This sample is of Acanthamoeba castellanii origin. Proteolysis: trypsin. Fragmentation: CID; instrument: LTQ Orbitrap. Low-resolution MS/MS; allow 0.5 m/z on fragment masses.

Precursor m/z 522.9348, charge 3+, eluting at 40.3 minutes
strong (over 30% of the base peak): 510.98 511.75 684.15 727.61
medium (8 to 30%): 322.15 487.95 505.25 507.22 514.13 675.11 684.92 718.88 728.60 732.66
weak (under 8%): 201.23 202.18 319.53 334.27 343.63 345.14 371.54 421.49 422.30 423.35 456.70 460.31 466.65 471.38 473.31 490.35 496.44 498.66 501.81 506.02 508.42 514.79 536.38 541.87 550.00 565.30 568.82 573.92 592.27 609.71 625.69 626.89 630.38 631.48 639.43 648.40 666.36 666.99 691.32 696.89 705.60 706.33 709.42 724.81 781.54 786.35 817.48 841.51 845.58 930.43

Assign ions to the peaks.
y2 +FR = 322.15, y4 +DV = 536.38, y7 +GST = 781.54, y12++ = 684.15, y13++ +S = 727.61, b2 +LS = 201.23, b7 = 786.35, b9 +GS = 930.43, y12-H2O++ = 675.11, b10-H2O++ = 507.22

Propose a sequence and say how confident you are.
LSAIHYTGSTDVFR (confidence 99%)

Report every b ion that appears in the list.
b2, b7 and b9.

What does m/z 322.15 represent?
The signal at m/z 322.15 corresponds to y2, namely the last 2 residues (FR), charge 1+.

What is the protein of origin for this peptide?
Multifunctional fusion protein (ACA1_224360, L8GT08), residues 277 to 290.